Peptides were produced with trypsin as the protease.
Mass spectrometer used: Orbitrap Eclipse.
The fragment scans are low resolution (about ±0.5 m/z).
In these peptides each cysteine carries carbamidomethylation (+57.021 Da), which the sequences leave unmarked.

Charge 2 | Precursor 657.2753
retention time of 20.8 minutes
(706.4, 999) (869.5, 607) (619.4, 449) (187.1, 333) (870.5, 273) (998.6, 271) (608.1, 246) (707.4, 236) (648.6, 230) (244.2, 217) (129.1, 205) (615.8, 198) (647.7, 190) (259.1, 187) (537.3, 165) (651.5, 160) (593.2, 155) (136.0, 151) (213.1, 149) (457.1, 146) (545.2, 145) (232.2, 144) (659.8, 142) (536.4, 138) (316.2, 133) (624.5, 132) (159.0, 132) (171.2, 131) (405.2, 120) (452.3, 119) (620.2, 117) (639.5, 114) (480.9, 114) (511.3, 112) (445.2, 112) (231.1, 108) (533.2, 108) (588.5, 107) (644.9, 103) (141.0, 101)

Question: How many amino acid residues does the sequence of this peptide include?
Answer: 12 residues.

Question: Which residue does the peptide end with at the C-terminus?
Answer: Residue: arginine (R).

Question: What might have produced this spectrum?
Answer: GEEEYSGGCIGR
Reliability: 0.99
Could also be: none

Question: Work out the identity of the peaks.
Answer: 136.0 -> imm. Y, 187.1 -> b2, 232.2 -> y2, 316.2 -> b3, 445.2 -> b4, 619.4 -> y6, 620.2 -> y6 M+1, 648.6 -> parent-H2O²⁺, 706.4 -> y7, 707.4 -> y7 M+1, 869.5 -> y8, 870.5 -> y8 M+1, 998.6 -> y9

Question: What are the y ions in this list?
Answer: y2, y6, y7, y8 and y9.

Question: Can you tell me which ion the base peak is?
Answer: The ion at m/z 706.4 is y7, corresponding to the last 7 residues (SGGCIGR), charge 1+.

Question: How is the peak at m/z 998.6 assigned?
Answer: What appears at m/z 998.6 is y9, namely the last 9 residues (EYSGGCIGR), charge 1+.

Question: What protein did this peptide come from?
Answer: KH domain protein (TGME49_280370, S8GMW2), residues 262 to 273.